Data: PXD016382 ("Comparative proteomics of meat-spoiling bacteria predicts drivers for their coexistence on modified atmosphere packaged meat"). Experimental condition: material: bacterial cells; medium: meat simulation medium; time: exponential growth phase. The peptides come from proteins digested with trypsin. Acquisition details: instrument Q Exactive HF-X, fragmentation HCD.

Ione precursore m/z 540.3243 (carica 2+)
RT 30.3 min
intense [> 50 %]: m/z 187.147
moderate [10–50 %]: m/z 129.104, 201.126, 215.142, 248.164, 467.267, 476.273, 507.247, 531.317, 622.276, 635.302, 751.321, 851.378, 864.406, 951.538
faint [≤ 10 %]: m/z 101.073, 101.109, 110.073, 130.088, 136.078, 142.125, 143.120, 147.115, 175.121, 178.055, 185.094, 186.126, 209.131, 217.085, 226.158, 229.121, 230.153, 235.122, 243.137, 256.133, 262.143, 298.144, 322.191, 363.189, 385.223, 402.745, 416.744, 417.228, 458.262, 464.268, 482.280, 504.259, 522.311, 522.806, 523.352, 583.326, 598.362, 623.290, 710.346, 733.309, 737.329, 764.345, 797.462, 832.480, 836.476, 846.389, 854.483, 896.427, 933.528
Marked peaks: y(1)-H2O 129.104, precursor-H2O^2 531.317, y(9) 951.538, y(9)^2 476.273, b(9)^2 467.267, y(2) 248.164, y(4) 482.280, y(8) 854.483, y(1) 147.115, b(2) 226.158, b(9) 933.528, b(8)^2 416.744, b(8) 832.480, Imm-H 110.073, b(9)-H2O^2 458.262, a(1) 101.109, y(1)-NH3 130.088, y(4)-H2O 464.268, y(8)-H2O 836.476, b(6) 598.362, y(5) 583.326, b(2)-NH3 209.131, y(7) 797.462, y(2)-H2O 230.153, y(3) 385.223, PGT internal 256.133
Putative peptide: KPGTITPHTK [confident, 99%]
Modified residues: none
Calculated mass: 1078.6135 Da
Precursor error: +19.0 ppm
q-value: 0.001
Neutral mass: 1078.634 Da
Peptide ends: one end was not made by the enzyme